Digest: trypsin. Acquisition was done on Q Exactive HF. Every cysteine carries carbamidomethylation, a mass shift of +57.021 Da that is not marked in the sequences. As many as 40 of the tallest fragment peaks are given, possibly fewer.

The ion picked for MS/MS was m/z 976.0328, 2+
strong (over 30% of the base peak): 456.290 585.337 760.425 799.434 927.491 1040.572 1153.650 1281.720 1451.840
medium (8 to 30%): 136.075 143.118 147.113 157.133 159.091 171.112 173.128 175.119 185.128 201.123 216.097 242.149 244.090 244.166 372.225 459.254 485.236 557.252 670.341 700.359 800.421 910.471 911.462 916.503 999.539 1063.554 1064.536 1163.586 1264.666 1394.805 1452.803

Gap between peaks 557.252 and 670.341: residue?
A gap of 113.089 fits leucine or isoleucine (L/I), residue mass 113.084.

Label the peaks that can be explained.
175.119 y1; 456.290 y4; 585.337 y5; 700.359 y6; 799.434 y7; 927.491 y8; 1040.572 y9; 1153.650 y10; 1281.720 y11; 1394.805 y12; 1451.840 y13; 185.128 b2; 557.252 b6; 670.341 b7; 910.471 y8-17; 1264.666 y11-17; 157.133 a2; 143.118 int. GI-28; 171.112 int. GI; 242.149 int. IQ; 244.090 int. DAG

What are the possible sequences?
#1 ALEDAGIQIIQVDEPALR (99%)

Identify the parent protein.
5-methyltetrahydropteroyltriglutamate--homocysteine methyltransferase (metE, A0ABM5LVX2), residues 591 to 608.

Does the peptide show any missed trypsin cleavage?
None.

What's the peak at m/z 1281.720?
Peak m/z 1281.720 -> y11: the last 11 residues (QIIQVDEPALR), charge 1+.